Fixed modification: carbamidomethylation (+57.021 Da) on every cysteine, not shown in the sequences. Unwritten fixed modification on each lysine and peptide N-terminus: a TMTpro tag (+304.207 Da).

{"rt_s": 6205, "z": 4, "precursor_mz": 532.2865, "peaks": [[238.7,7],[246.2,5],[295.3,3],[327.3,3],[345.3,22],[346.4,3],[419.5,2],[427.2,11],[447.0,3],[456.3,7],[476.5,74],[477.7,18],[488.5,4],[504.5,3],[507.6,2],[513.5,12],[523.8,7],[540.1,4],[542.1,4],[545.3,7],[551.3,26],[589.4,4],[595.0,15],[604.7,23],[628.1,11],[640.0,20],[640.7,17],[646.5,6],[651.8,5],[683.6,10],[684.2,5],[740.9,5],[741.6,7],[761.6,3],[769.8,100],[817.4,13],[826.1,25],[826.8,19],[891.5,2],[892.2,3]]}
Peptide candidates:
1. RFDEILEASDGIMVAR, 99%
Modified residues: only the fixed ones
Elemental formula: C86[13C]7H153N23[15N]2O29S
Precursor mass error: +0.3 ppm
Bond coverage: 10 of 15
Neutral mass: 2125.117 Da
Order not fixed by the main ion series: R1-E4, A15-R16
Labelled peaks: 769.8 is b11^2+; 476.5 is y4; 826.1 is b12^2+; 604.7 is b7^2+; 345.3 is y3; 640.0 is b8^2+; 817.4 is b12-18^2+ or b12-17^2+; 427.2 is b4^2+; 683.6 is b9^2+; 238.7 is y4^2+; 646.5 is y6; 740.9 is b10^2+; 246.2 is y2; 540.1 is b6^2+; 589.4 is y5; 327.3 is y3-18; 761.6 is y7; 295.3 is y5^2+; 891.5 is b13^2+

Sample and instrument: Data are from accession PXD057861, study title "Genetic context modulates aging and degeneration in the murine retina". Species sampled: Mus musculus. Recorded for this sample: material: retina; mixed conditions: nine mouse strains at 4, 12 and 18 months, both sexes, plus pooled carrier channel. Digestion: trypsin. Fragment spectra were generated by CID and measured on Orbitrap Eclipse. The fragment scans are low resolution (about ±0.5 m/z).